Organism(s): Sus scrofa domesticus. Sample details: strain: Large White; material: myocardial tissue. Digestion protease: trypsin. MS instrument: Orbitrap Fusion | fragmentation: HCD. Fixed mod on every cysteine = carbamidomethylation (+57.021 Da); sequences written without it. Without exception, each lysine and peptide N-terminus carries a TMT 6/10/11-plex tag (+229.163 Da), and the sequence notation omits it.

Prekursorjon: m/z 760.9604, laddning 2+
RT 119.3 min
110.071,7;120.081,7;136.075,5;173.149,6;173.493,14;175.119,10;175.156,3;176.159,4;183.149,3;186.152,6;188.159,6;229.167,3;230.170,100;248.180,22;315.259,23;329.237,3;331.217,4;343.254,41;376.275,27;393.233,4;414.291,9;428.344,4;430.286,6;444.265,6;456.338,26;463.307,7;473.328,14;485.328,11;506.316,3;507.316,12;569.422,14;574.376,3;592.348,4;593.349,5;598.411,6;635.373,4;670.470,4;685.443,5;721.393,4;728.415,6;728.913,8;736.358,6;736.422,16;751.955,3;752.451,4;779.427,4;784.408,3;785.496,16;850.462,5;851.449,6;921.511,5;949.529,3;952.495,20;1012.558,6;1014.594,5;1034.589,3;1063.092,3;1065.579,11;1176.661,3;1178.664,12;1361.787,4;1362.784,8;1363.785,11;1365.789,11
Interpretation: ILITDTQMK (prob. 0.99)
Mods: only the fixed ones | Molecular formula: C62[13C]8H123N13[15N]2O19S | Calculated monoisotopic mass: 1519.9049 Da | Error: +0.9 ppm | Backbone bonds with an ion: 8 of 8 | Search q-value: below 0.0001 | Observed mass: 1519.906 Da | Residues whose order the peaks leave open: none
What each peak is: whole tag = 230.170, b1 = 343.254, y1 = 376.275, b2 = 456.338, a1 = 315.259, y6 = 952.495, y4 = 736.422, b5 = 785.496, b3 = 569.422, y8 = 1178.664, y2 = 507.316, y7 = 1065.579, y5 = 851.449, b7 = 1014.594, y3 = 635.373, a2 = 428.344, b4 = 670.470, p-NH3^2 = 752.451, p-H2O^2 = 751.955
Likely also present: LAALSIEESK (2+, m/z 759.96): b2 = 414.291, y2 = 463.307, b3 = 485.328, y3 = 592.348, b4 = 598.411, b5 = 685.443, y4 = 721.393, y6 = 921.511, y7 = 1034.589, y9 = 1176.661